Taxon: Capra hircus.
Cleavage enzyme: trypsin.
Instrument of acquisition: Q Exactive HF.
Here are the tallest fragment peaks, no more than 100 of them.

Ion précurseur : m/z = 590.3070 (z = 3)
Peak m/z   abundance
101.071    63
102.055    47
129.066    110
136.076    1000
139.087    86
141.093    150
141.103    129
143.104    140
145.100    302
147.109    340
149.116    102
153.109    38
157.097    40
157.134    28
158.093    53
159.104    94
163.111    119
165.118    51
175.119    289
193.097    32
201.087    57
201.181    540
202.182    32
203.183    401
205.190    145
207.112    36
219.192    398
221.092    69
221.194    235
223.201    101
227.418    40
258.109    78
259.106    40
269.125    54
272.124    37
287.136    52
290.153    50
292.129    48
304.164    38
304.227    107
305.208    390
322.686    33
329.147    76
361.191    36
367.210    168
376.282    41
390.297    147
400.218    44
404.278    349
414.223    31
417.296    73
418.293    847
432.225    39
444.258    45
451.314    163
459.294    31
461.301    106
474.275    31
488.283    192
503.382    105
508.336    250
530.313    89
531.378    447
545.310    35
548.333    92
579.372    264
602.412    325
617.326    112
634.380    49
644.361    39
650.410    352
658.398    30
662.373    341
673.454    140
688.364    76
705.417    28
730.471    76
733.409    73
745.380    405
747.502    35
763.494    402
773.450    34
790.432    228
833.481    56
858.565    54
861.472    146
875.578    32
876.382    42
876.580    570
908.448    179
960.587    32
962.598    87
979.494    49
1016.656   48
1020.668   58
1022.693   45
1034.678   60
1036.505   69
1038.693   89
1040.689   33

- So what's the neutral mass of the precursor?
  Subtract 1.00728 from the m/z and multiply the result by 3: 1767.899 Da.

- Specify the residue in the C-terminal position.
  Arginine, R.

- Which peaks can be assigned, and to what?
  102.055 = imm(E); 136.076 = imm(Y); 158.093 = y1-NH3; 175.119 = y1; 258.109 = int GAE; 272.124 = int AEA; 287.136 = y2-NH3; 292.129 = int GAY; 304.164 = y2; 329.147 = int GAEA; 376.282 = a1; 400.218 = y3-NH3; 404.278 = b1; 461.301 = b2; 488.283 = y4; 548.333 = b3; 617.326 = y5; 634.380 = a4; 644.361 = b4-H2O; 662.373 = b4; 688.364 = y6; 705.417 = a5; 733.409 = b5; 745.380 = y7; 790.432 = b6; 833.481 = a7; 861.472 = b7; 908.448 = y8; 979.494 = y9; 1036.505 = y10

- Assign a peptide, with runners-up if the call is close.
  (itraq8)-VGSNAGAYGAEALER (almost certain)

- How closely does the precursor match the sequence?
  The expected m/z is 590.3092, making the error -3.8 ppm.

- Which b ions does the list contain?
  b1, b2, b3, b4, b5, b6 and b7.